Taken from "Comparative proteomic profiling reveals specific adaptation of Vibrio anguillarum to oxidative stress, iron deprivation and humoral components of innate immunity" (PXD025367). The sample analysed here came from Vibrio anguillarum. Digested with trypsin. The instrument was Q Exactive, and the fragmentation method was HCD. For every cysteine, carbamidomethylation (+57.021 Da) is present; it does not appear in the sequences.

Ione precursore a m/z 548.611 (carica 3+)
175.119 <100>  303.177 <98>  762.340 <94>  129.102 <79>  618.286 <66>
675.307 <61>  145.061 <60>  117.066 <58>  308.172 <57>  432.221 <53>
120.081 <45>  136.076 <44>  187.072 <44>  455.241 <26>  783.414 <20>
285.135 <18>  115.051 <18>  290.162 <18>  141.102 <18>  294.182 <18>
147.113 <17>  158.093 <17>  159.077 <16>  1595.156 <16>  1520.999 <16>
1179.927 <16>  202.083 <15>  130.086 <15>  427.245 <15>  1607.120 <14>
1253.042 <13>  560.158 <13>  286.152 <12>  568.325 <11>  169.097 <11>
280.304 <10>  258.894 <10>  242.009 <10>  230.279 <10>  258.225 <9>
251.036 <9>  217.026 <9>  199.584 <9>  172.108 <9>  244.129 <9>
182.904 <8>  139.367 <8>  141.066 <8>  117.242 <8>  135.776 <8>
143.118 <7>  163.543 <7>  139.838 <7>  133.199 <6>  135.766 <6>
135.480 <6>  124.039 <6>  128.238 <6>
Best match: GIHFIGTGVSGGEEGAR, probability 99%
Modified residues: none
Molecular formula: C70H110N22O24
Calculated monoisotopic mass: 1642.8063 Da
Share of listed intensity explained: 68%
Protein match: 6-phosphogluconate dehydrogenase, decarboxylating (gnd, A0AAW4ALD8)
Position in protein: 119-135
Fragment annotation:
* 175.12 = y1
* 303.18 = y3
* 432.22 = y4
* 618.29 = y6
* 675.31 = y7
* 762.34 = y8
* 308.17 = b3
* 455.24 = b4
* 568.33 = b5
* 783.41 = b8
* 158.09 = y1-NH3
* 286.15 = y3-NH3
* 290.16 = b3-H2O
* 143.12 = a2
* 427.25 = a4
* 115.05 = internal-GG
* 117.07 = internal-SG-CO
* 141.07 = internal-GT-H2O
* 145.06 = internal-SG
* 159.08 = internal-GT
* 187.07 = internal-GE
* 202.08 = internal-SGG
* 244.13 = internal-GVS
* 285.14 = internal-HF
* 120.08 = imm. F